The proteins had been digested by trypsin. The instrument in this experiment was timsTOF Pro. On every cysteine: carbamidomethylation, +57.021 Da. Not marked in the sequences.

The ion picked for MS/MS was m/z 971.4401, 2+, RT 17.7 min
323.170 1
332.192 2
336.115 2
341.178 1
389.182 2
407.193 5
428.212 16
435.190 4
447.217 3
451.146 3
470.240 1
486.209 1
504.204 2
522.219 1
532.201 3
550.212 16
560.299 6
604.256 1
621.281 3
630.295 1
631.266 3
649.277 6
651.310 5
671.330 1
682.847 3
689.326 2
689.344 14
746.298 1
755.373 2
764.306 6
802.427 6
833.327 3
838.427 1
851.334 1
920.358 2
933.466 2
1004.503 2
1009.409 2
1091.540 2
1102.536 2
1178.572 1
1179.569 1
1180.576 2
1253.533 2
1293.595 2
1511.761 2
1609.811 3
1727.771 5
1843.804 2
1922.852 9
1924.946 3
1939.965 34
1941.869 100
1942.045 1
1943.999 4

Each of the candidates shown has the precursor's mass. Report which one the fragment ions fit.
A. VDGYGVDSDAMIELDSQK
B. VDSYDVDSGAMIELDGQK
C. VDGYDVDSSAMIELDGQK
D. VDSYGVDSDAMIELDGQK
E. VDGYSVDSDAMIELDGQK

VDGYDVDSSAMIELDGQK, labeled C.

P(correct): 99%
Labelled peaks:
y3 +GQK 332.192
y4 +D 447.217
y5 +L 560.299
y6 +E 689.344
y7 +I 802.427
y8 +M 933.466
y9 +A 1004.503
y10 +S 1091.540
y11 +S 1178.572
y12 +D 1293.595
y16 1727.771
b4 435.190
b5 +D 550.212
b6 +V 649.277
b7 +D 764.306
b8 +S 851.334
b10 +SA 1009.409
b12 +MI 1253.533
y6-H2O 671.330
b5-H2O 532.201
b6-H2O 631.266
b7-H2O 746.298
b8-H2O 833.327
b9-H2O 920.358
a4 407.193
a5 522.219
a6 621.281
prec 1941.869
internal DGY 336.115
internal DGYD 451.146
y11 M+1 1179.569
y11 M+2 1180.576